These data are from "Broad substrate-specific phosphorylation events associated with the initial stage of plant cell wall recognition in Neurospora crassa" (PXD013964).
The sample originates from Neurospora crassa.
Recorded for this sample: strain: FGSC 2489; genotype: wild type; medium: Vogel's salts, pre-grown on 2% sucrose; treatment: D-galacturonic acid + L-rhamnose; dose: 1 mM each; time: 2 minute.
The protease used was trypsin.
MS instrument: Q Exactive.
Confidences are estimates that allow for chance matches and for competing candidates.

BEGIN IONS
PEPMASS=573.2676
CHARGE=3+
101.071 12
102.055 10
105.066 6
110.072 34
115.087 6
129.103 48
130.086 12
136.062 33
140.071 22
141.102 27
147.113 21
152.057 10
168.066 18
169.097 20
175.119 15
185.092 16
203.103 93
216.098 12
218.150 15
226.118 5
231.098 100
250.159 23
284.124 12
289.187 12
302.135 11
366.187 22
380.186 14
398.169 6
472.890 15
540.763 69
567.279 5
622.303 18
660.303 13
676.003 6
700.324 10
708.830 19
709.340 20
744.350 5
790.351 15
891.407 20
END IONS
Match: TEAPADNKTNEEEAAK
Conf.: 0.99
Competing matches: none close
Elemental formula: C69H112N20O31
Precursor error: +0.4 ppm
Share of listed intensity explained: 59%
Bond coverage: 9 of 15
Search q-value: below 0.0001
Species: Neurospora crassa
Neutral mass: 1716.781 Da
Ion assignments:
- 147.113: y1
- 218.150: y2
- 289.187: y3
- 790.351: y7
- 891.407: y8
- 567.279: y10^2
- 660.303: y12^2
- 708.830: y13^2
- 472.890: y13^3
- 744.350: y14^2
- 231.098: b2
- 302.135: b3
- 129.103: y1-H2O
- 130.086: y1-NH3
- 700.324: y13-NH3^2
- 284.124: b3-H2O
- 203.103: a2
- 141.102: int. AP-CO
- 169.097: int. AP
- 216.098: int. TN
- 398.169: int. PADN
- 102.055: imm(E)